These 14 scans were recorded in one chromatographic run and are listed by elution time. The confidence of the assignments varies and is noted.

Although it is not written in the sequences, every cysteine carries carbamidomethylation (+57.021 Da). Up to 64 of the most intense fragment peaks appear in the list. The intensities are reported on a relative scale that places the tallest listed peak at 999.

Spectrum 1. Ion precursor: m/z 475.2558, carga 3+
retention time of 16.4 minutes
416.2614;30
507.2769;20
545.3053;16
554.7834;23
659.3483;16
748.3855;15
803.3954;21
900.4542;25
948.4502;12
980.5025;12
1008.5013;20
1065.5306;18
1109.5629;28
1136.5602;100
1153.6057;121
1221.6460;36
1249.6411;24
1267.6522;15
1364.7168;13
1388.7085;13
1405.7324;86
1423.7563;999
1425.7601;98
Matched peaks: no assignments
Putative peptide: unassigned

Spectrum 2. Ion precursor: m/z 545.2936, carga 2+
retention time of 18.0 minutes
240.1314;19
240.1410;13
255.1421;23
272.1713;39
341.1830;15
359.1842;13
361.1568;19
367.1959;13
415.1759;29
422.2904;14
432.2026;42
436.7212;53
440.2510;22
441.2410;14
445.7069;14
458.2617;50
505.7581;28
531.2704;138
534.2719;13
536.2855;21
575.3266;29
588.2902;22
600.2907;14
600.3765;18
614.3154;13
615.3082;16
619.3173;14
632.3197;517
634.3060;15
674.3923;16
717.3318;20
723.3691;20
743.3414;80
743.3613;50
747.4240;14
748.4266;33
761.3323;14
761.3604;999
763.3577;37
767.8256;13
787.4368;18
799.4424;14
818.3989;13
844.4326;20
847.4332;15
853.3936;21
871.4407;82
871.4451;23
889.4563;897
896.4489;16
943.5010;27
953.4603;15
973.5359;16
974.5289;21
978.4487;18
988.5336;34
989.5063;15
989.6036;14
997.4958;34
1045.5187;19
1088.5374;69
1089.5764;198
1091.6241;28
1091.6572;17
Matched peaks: no assignments
Putative peptide: unassigned

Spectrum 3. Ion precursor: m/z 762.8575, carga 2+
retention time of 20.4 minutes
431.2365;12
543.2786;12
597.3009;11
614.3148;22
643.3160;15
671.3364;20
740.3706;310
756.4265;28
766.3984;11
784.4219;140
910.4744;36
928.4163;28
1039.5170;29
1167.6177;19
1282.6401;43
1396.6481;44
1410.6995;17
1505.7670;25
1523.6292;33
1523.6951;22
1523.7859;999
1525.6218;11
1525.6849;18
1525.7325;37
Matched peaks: no assignments
Putative peptide: not identified

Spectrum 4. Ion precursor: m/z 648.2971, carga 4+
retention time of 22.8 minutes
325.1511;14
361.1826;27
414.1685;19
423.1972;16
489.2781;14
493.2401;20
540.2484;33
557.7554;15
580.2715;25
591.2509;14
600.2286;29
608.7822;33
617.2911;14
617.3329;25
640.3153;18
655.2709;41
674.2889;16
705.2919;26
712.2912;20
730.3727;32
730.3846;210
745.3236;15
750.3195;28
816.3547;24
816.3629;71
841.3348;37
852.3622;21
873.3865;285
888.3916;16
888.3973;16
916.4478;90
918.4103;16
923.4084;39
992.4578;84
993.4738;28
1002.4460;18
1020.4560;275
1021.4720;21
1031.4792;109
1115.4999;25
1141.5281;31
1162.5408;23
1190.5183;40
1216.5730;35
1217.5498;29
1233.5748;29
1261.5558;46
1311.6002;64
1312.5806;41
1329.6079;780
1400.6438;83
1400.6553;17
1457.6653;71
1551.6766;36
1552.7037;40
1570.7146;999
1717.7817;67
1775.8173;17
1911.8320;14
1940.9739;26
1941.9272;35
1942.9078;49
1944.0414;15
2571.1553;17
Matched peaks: no assignments
Putative peptide: none found

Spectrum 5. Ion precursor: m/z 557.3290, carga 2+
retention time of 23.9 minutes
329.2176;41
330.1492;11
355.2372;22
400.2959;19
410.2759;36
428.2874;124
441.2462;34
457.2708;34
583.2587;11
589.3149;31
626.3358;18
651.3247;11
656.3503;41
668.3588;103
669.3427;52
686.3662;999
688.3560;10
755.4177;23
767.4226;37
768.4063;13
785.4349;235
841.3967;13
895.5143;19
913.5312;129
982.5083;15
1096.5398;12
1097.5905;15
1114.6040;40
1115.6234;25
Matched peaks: no assignments
Putative peptide: no peptide assigned

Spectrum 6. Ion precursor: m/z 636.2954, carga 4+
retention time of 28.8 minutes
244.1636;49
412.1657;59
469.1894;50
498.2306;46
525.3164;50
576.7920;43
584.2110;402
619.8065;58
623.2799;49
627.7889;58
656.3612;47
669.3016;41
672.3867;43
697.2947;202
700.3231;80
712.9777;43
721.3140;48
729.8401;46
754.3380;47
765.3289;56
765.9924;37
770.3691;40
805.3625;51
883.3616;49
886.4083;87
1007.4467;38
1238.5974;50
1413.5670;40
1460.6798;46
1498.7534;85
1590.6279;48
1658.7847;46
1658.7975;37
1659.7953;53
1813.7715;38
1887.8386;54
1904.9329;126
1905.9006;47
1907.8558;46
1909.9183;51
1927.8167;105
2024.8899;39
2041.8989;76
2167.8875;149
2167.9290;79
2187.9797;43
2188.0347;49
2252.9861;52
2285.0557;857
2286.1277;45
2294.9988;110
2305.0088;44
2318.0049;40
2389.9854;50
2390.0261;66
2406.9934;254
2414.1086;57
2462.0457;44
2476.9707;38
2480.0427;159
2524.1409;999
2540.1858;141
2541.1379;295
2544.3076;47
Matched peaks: no assignments
Putative peptide: none found

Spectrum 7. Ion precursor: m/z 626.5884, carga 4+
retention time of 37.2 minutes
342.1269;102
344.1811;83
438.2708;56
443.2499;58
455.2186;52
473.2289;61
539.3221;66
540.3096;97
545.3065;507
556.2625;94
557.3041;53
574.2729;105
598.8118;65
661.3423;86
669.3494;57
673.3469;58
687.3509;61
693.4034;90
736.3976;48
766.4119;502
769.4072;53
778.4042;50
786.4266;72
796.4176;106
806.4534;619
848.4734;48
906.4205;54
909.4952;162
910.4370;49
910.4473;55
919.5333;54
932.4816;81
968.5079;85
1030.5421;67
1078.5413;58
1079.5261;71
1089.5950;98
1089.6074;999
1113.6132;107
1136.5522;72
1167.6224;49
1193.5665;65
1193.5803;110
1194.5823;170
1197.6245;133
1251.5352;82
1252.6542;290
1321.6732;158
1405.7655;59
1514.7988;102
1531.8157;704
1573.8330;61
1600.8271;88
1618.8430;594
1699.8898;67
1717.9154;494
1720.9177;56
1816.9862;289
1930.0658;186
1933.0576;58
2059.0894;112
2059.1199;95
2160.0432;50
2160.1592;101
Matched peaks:
438.2708 y3
539.3221 y4
796.4176 y6
1079.5261 y9
1136.5522 y10
1193.5803 y11
1321.6732 y12
661.3423 y12++
1531.8157 y14
766.4119 y14++
1618.8430 y15
1717.9154 y16
1816.9862 y17
1930.0658 y18
2059.1199 y19
2160.1592 y20
344.1811 b3
574.2729 b5
687.3509 b6
786.4266 b7
778.4042 y6-H2O
1514.7988 y14-NH3
1600.8271 y15-H2O
1699.8898 y16-H2O
556.2625 b5-H2O
669.3494 b6-H2O
443.2499 int TELV
Putative peptide: LTETELVVSPLKGGPADEQTYKK
Chance of being right: 0.99
Theoretical neutral mass: 2502.3217 Da
Mass error: +1.1 ppm
Explained intensity: 48%

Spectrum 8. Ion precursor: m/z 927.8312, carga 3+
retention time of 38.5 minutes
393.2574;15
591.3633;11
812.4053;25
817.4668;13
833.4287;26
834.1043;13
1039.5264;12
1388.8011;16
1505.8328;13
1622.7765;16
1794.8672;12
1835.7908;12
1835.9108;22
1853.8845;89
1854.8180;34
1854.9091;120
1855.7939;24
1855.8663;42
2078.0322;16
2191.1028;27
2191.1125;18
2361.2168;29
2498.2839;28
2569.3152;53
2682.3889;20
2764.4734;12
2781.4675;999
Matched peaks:
2078.0322 y17
1039.5264 y17++
2191.1028 y18
2361.2168 y20
2498.2839 y21
833.4287 y21+++
2569.3152 y22
2682.3889 y23
591.3633 b6
2781.4675 parent
Putative peptide: VLAHGILHLSGYKDKTEEEELIMR
Chance of being right: 0.90
Theoretical neutral mass: 2780.4531 Da
Mass error: +6.7 ppm
Explained intensity: 71%
Species: Chryseobacterium nematophagum

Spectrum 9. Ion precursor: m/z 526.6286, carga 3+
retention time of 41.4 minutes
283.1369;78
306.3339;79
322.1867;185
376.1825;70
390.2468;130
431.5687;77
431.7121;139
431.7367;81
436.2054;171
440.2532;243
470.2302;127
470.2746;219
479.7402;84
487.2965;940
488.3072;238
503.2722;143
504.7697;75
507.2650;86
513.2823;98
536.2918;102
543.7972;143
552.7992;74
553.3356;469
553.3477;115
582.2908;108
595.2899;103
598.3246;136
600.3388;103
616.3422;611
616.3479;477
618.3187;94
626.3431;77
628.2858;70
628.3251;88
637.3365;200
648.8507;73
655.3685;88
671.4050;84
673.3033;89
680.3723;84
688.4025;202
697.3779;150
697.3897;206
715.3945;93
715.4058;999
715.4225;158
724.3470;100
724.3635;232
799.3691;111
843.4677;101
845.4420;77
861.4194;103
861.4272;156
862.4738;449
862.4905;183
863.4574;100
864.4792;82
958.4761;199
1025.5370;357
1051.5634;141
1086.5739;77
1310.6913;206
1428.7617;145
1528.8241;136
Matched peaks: no assignments
Putative peptide: not identified

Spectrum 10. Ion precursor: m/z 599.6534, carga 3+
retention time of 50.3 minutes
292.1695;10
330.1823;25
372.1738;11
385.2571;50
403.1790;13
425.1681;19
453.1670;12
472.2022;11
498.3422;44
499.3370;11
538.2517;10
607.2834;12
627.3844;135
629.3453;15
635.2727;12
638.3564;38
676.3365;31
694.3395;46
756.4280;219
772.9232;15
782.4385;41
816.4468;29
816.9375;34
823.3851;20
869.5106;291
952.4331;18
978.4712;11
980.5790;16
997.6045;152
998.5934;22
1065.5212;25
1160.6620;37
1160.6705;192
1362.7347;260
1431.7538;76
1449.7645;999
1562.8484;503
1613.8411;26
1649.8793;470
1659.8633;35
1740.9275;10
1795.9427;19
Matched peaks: no assignments
Putative peptide: unassigned

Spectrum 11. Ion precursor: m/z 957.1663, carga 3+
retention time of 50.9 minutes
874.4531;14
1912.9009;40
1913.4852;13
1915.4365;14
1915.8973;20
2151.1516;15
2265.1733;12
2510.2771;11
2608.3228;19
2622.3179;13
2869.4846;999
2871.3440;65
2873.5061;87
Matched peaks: no assignments
Putative peptide: unknown

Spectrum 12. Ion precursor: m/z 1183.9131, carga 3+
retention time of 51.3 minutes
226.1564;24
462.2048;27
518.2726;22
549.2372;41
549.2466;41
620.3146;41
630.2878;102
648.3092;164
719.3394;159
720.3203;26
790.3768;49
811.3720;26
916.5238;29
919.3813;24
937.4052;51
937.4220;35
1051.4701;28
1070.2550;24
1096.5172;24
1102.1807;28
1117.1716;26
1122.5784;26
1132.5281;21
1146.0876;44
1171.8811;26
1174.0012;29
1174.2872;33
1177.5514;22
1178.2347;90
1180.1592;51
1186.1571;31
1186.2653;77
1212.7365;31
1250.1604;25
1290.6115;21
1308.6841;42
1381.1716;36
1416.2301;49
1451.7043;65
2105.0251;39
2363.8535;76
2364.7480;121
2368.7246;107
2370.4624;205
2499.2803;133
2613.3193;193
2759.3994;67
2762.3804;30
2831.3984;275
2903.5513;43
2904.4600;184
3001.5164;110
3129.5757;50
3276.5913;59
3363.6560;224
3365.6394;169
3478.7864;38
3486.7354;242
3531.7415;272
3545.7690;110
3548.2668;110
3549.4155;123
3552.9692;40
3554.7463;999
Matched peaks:
916.5238 y7
2105.0251 y18
2499.2803 y22
1250.1604 y22++
2613.3193 y23
2831.3984 y25
1416.2301 y25++
1451.7043 y26++
3001.5164 y27
3129.5757 y28
3276.5913 y29
3363.6560 y30
549.2372 b5
648.3092 b6
719.3394 b7
790.3768 b8
937.4052 b9
1051.4701 b10
630.2878 b6-H2O
1178.2347 parent-NH3+++
462.2048 int VSM[Oxidation]Q
Putative peptide: SVSM[Oxidation]QVAAM[Oxidation]NPIALDETAVSQETIDKELEIER
Chance of being right: 0.90
Theoretical neutral mass: 3548.7226 Da
Mass error: -1.4 ppm
Explained intensity: 34%
Species: Chryseobacterium nematophagum

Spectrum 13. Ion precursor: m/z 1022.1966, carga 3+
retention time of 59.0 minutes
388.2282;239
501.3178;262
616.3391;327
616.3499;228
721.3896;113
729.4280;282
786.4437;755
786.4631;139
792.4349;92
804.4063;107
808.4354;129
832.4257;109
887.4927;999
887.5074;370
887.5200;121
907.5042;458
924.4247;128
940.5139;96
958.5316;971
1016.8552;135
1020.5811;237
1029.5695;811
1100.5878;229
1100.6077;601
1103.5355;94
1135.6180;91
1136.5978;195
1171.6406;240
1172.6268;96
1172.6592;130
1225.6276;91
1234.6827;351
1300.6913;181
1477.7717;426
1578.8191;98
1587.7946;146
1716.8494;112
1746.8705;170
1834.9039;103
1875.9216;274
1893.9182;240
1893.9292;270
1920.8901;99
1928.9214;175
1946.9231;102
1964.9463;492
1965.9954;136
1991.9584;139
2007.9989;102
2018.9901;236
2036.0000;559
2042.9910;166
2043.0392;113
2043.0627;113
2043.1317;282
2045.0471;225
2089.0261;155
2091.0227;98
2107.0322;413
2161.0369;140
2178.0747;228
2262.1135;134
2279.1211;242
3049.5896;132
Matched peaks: no assignments
Putative peptide: none found

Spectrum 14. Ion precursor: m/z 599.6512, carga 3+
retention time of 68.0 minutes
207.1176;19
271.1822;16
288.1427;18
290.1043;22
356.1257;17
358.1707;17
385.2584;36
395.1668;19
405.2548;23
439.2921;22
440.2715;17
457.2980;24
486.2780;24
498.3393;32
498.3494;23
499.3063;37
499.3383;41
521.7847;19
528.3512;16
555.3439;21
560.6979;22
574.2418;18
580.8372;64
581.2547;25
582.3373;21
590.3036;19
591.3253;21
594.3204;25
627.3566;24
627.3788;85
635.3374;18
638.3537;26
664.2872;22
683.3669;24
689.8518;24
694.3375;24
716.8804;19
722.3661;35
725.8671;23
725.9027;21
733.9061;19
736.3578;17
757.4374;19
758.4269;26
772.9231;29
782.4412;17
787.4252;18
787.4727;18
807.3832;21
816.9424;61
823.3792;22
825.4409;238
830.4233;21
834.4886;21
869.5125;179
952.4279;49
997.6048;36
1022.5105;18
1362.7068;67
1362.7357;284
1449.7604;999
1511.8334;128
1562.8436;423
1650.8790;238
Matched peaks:
1562.8436 y13
830.4233 y14++
807.3832 b6
590.3036 b10++
Putative peptide: HPSWWLTASLMRSPK
Chance of being right: 0.25

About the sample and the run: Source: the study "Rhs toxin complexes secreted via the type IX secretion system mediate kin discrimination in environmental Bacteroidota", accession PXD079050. Species: Chryseobacterium nematophagum. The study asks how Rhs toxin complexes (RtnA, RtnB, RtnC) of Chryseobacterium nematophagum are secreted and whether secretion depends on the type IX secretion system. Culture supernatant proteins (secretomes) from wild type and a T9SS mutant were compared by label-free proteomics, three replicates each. Conditions of this sample: material: culture supernatant (secreted proteins); time: overnight culture; extract: TCA precipitation. Digest: trypsin. Instrument for these spectra: timsTOF HT.